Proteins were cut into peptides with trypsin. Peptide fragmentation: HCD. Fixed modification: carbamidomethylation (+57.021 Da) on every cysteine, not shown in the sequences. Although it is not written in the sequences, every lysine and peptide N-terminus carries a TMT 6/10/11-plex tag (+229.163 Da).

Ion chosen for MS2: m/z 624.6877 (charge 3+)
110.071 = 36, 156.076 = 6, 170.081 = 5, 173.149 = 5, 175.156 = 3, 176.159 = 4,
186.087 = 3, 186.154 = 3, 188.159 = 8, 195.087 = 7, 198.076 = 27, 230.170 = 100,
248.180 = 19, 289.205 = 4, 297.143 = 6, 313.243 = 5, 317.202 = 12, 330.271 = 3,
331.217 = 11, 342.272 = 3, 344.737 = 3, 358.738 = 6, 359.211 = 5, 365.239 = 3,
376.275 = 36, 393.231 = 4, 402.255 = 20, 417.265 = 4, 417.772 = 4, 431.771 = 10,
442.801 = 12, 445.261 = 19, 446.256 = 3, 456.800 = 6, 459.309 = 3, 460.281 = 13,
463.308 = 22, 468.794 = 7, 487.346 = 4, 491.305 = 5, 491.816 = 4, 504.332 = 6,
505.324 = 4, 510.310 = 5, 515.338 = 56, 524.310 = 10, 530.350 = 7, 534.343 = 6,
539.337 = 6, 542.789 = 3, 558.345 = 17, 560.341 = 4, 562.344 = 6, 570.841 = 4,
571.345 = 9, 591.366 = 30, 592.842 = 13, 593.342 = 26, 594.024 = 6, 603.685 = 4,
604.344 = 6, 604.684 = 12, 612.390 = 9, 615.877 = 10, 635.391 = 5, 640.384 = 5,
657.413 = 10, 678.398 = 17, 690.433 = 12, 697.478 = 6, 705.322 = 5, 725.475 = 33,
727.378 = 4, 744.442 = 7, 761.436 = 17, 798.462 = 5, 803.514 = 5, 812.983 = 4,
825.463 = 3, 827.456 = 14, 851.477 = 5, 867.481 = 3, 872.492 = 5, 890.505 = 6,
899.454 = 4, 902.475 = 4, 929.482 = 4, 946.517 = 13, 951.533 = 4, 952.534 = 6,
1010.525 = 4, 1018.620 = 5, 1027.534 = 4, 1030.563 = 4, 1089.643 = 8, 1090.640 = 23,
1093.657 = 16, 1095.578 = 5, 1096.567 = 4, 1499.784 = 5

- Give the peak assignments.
  110.071  imm. H
230.170  tag ion
331.217  b1
376.275  y1
402.255  b2
431.771  b6^2
460.281  b7^2
463.308  y2
487.346  a3
515.338  b3
524.310  b8^2
591.366  y3
612.390  b4
678.398  y4
697.478  a5
725.475  b5
761.436  y5-64
946.517  y7-64

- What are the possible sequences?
  TAIPLHGQM(ox)SQSK
ID confidence: 0.99
Alternatives: n/a

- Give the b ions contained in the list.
  b1, b2, b3, b4, b5, b6, b7 and b8.

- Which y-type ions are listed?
  y1, y2, y3 and y4.

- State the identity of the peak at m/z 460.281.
  That peak, m/z 460.281, is b7^2: the first 7 residues (TAIPLHG), charge 2+.

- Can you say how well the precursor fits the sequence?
  We calculate m/z 624.6853, so the error is +3.8 ppm.